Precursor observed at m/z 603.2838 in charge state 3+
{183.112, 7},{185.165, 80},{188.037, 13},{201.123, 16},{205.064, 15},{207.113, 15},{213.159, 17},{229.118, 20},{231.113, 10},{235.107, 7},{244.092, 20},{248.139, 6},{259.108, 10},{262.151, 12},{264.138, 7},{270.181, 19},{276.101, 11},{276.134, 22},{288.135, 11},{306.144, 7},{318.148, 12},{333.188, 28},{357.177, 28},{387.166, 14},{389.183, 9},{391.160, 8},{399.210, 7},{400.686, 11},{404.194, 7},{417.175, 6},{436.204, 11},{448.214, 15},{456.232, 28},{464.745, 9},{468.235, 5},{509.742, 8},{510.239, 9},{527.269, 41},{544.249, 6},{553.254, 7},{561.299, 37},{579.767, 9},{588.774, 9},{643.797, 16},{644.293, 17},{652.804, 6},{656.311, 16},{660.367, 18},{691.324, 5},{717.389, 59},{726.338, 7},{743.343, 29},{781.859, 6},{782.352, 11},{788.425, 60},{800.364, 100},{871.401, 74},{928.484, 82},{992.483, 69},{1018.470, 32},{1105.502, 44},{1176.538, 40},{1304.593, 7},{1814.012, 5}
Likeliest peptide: LDQFQASFAGSEAGHSR
Estimated confidence: 99%
Monoisotopic mass: 1806.8285 Da; Precursor error: +0.6 ppm; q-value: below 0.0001; Neutral mass: 1806.830 Da
Interpreted peaks:
262.151  y2
399.210  y3
456.232  y4
527.269  y5
264.138  y5++
656.311  y6
743.343  y7
800.364  y8
400.686  y8++
871.401  y9
436.204  y9++
1018.470  y10
509.742  y10++
1105.502  y11
553.254  y11++
1176.538  y12
588.774  y12++
1304.593  y13
652.804  y13++
726.338  y14++
229.118  b2
357.177  b3
510.239  y5-NH3
782.352  y8-H2O
544.249  y11-H2O++
579.767  y12-H2O++
643.797  y13-H2O++
644.293  y13-NH3++
781.859  y15-NH3++
201.123  a2
207.113  int(SF-CO)
235.107  int(SF)
244.092  int(DQ)
248.139  int(QF-CO)
276.134  int(QF)
288.135  int(ASF-H2O)
306.144  int(ASF)
391.160  int(DQF)
404.194  int(QFQ)
Likely co-fragmented peptide: VIGM[Oxidation]AGVLDSAR/2 at m/z 602.82, with b2 213.159, b3 270.181, y3 333.188, y4 448.214, y5 561.299, y6 660.367, y7 717.389, y8 788.425, y10 992.483

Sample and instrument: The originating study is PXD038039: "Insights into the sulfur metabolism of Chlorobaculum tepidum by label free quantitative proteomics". Sample from Chlorobaculum tepidum TLS. Sample details: material: whole cell lysate; time: 20 hours post incubation. The sample was digested using trypsin. MS/MS fragmentation: HCD.